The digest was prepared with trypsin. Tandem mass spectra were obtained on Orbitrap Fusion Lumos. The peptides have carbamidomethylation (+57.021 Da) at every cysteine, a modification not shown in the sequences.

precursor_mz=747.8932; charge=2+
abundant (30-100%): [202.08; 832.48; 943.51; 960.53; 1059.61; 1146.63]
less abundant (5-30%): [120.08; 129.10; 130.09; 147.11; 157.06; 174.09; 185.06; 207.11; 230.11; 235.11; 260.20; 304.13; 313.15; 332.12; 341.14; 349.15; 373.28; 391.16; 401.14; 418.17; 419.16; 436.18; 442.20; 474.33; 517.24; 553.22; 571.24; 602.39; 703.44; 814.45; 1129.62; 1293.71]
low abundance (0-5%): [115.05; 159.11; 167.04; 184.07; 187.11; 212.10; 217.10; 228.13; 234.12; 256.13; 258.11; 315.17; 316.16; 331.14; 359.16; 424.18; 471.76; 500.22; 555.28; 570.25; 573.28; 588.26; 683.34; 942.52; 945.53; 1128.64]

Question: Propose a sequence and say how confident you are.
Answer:
1. SNFSVQETQTLLK (confidence 99%)

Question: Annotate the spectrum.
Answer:
147.11 → y1
260.20 → y2
373.28 → y3
474.33 → y4
602.39 → y5
703.44 → y6
832.48 → y7
960.53 → y8
1059.61 → y9
1146.63 → y10
1293.71 → y11
202.08 → b2
349.15 → b3
436.18 → b4
129.10 → y1-18
130.09 → y1-17
942.52 → y8-18
943.51 → y8-17
471.76 → y8-18^2+
1128.64 → y10-18
1129.62 → y10-17
184.07 → b2-18
185.06 → b2-17
331.14 → b3-18
332.12 → b3-17
418.17 → b4-18
419.16 → b4-17
517.24 → b5-18
174.09 → a2
159.11 → internal-SV-28
187.11 → internal-SV
207.11 → internal-FS-28
212.10 → internal-TQ-18
217.10 → internal-FS-18
228.13 → internal-VQ
230.11 → internal-TQ
235.11 → internal-FS
258.11 → internal-QE
315.17 → internal-SVQ
341.14 → internal-QET-18
359.16 → internal-QET
120.08 → Imm-F

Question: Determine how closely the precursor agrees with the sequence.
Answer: The mass error is -0.5 ppm, as the calculated m/z is 747.8936.

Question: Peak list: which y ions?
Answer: y1, y2, y3, y4, y5, y6, y7, y8, y9, y10 and y11.

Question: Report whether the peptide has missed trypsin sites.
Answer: No missed cleavages.